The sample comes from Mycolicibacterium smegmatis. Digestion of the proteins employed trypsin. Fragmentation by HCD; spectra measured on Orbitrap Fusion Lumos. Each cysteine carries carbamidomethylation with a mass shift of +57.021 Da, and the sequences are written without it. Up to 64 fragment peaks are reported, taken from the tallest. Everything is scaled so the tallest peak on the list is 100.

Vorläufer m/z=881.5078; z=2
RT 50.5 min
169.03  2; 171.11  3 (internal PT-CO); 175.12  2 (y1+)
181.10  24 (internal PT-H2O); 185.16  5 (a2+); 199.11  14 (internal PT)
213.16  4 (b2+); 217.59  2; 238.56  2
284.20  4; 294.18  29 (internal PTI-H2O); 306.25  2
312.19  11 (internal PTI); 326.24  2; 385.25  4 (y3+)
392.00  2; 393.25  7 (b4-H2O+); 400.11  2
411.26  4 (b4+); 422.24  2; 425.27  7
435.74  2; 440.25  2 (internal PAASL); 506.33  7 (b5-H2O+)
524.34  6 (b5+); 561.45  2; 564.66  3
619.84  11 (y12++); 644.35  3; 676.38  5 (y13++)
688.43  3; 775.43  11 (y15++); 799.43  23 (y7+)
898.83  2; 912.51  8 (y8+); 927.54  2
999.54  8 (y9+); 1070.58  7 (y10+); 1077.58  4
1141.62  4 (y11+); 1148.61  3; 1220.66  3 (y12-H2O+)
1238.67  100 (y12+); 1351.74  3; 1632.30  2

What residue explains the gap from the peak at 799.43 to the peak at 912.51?
It works out to 113.08, which fits leucine or isoleucine (L/I) (residue mass 113.08).

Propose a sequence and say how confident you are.
IVPTIPAASLPTSEPLR
Confidence: very high, 99%

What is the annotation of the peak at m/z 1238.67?
It is y12+ at m/z 1238.67: the last 12 residues (PAASLPTSEPLR), charge 1+.